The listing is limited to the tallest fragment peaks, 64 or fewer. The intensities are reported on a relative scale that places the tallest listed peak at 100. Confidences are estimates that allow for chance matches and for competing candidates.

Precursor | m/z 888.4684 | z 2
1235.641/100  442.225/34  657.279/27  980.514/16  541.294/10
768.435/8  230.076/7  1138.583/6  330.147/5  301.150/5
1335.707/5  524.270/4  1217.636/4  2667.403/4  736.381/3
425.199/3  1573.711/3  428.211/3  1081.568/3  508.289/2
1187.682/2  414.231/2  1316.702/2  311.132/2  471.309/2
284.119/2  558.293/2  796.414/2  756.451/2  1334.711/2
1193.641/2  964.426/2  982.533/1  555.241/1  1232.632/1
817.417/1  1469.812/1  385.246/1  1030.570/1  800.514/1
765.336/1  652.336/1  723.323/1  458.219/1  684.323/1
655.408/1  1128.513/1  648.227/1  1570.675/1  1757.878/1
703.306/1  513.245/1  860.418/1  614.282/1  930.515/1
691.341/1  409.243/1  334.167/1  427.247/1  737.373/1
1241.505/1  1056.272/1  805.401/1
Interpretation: DNVIVPGTPDFLAYVR
Confidence: near certain, 99%
Close rivals: none in contention
Formula: C82H126N20O24 | Calculated mass: 1774.9254 Da | Mass error: -1.8 ppm | Intensity explained: 68% | Bonds covered: 8 of 15 | From protein: Catechol O-methyltransferase (Comt, O88587) | Location: 212-227 | Taxon: Mus musculus | Observed mass: 1774.922 Da | Peptide ends: one end was not made by the enzyme | Order taken from the database: D1-N2, V3-I4, P9-D10, F11-L12, A13-R16
What each peak is: 230.076 [b(2)], 301.150 [a(3)], 311.132 [b(3)-H2O], 414.231 [a(4)], 425.199 [b(4)-NH3], 442.225 [b(4)], 508.289 [y(4)], 524.270 [b(5)-NH3], 541.294 [b(5)], 768.435 [y(6)], 796.414 [b(8)], 980.514 [y(8)], 1081.568 [y(9)], 1138.583 [y(10)], 1217.636 [y(11)-H2O], 1235.641 [y(11)], 1316.702 [y(12)-H2O], 1334.711 [y(12)]

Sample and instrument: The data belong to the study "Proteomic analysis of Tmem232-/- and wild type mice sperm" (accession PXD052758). Organism of origin: Mus musculus. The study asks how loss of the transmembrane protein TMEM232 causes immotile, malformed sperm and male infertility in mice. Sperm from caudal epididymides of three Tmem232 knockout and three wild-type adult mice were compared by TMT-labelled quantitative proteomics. Conditions of this sample: material: sperm from caudal epididymis; time: 8 weeks old; multiplexed genotypes: Tmem232 knockout and wild type. The digesting enzyme was trypsin. For these measurements the instrument was timsTOF Pro. Fragment peaks have been charge-reduced to 1+ wherever their charge could be determined.